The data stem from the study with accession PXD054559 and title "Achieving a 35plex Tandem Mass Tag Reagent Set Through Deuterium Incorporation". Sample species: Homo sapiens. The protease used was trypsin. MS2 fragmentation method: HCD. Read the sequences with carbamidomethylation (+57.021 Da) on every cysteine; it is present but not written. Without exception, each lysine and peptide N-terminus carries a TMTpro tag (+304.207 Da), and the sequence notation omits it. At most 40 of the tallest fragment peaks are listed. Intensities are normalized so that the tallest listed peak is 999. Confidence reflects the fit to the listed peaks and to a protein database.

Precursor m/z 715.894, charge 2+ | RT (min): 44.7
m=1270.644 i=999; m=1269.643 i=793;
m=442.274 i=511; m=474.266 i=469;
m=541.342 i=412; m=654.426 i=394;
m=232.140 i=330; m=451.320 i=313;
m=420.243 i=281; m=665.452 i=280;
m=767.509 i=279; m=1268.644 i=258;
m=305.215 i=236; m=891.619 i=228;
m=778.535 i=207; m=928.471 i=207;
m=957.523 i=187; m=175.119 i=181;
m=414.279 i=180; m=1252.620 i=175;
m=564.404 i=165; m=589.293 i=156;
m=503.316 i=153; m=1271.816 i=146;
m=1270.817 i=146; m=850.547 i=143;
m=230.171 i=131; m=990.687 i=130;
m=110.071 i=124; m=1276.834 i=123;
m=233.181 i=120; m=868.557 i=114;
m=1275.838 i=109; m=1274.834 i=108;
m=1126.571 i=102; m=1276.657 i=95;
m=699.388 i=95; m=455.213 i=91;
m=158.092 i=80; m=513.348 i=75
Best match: PTPLEDLEGR
Chance of being right: 0.99
Modified residues: only the fixed ones; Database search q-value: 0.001; Protein match: Envoplakin (EVPL, Q92817); Location: 556-565; Observed mass: 1429.773 Da
Peaks accounted for: 474.266 y4, 232.140 y2, 305.215 intact tag, 928.471 y8, 957.523 b6, 175.119 y1, 589.293 y5, 503.316 b2, 158.092 y1-NH3